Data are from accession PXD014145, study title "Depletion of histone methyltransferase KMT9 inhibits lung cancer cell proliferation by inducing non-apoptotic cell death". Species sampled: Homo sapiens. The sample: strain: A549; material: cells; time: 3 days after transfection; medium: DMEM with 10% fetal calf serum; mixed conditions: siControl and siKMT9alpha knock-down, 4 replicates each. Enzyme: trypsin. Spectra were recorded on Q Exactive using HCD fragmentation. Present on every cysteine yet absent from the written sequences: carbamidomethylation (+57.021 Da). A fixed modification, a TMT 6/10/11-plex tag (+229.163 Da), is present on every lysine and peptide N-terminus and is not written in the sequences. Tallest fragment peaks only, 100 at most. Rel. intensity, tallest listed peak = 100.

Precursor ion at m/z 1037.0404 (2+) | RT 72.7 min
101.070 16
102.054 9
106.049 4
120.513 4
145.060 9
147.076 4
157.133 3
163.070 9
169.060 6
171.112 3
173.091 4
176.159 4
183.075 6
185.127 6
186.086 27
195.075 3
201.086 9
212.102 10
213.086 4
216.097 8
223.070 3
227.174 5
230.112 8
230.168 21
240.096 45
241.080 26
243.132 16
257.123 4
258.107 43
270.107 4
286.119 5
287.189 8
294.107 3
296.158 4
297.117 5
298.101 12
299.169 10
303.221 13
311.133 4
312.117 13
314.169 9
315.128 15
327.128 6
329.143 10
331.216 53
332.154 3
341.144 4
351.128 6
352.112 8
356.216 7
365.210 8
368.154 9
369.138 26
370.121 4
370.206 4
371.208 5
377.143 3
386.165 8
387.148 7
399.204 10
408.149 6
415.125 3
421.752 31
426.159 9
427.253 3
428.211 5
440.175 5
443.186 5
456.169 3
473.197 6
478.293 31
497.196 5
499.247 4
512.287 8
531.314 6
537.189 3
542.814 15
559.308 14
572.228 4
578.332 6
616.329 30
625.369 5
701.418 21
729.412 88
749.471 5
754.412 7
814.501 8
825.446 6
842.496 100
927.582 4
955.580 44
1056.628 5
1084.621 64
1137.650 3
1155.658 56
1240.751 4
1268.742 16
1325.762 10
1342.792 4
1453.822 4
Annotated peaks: 101.070 immonium Q; 102.054 immonium E; 106.049 y1; 145.060 y2-H2O; 157.133 int. AL-CO; 163.070 y2; 171.112 int. GL; 173.091 int. EA-CO; 183.075 int. EA-H2O; 185.127 int. AL; 186.086 int. GQ; 201.086 int. EA; 216.097 y3-H2O; 227.174 int. LL; 230.112 int. QE-CO; 230.168 cleaved tag; 240.096 int. QE-H2O; 243.132 int. LE; 258.107 int. QE; 286.119 int. PMG; 296.158 int. LEA-H2O; 297.117 int. GQE-H2O; 299.169 int. LGQ; 303.221 a1; 311.133 int. QEA-H2O; 314.169 int. LEA; 315.128 int. GQE; 329.143 int. QEA; 331.216 b1; 356.216 int. LLE; 368.154 int. QEQ-H2O; 369.138 int. EQE-H2O; 370.206 int. ALGQ; 386.165 int. QEQ; 387.148 int. EQE; 399.204 int. PMGL; 427.253 int. LLEA; 428.211 int. LGQE; 443.186 int. GQEQ; 473.197 y5-H2O; 512.287 int. PMGLL; 531.314 a3; 559.308 b3; 616.329 b4; 625.369 int. PMGLLL; 701.418 a5; 729.412 b5; 814.501 a6; 842.496 b6; 927.582 a7; 955.580 b7; 1056.628 a8; 1084.621 b8; 1137.650 b9-H2O; 1155.658 b9; 1240.751 a10; 1268.742 b10; 1325.762 b11; 1453.822 b12
Ranked matches: {"TPMGLLLEALGQEQEAGS": 0.99}
Modified residues: only the fixed ones
Matched intensity: 76%
Bond coverage: 13 of 17
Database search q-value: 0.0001